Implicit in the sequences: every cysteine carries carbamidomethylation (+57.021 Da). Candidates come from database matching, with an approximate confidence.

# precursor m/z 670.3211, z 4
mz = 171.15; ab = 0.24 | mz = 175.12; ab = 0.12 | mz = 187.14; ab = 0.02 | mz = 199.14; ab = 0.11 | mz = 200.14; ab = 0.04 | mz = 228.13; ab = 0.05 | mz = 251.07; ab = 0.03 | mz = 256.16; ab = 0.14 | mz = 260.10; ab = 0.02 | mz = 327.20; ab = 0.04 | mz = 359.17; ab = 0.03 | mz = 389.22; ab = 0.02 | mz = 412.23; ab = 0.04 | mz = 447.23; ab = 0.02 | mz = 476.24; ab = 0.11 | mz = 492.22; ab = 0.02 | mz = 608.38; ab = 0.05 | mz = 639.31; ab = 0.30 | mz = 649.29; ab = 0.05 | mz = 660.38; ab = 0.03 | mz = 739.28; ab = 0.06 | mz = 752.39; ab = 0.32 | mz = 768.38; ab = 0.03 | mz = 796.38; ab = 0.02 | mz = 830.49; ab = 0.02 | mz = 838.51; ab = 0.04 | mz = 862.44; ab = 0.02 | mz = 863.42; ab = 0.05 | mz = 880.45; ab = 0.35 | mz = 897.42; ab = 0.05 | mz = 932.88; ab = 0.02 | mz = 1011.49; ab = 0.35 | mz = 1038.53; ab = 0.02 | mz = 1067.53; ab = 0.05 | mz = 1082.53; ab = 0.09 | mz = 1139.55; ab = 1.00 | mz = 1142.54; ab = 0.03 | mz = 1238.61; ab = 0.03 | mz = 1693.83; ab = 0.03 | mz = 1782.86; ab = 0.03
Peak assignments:
492.22 y4
660.38 b6
739.28 y6
830.49 b8
1693.83 b15
Candidate sequences:
1. GRYLVALGHAYHPEEFVCSQCGK [60%]

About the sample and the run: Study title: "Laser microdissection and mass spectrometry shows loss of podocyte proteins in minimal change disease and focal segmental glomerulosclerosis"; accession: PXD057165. Sample from Homo sapiens. Recorded for this sample: material: kidney glomeruli (laser-microdissected, FFPE biopsy); clinical group: membranous nephropathy. Protein digestion was performed with trypsin. Instrument of acquisition: Q Exactive.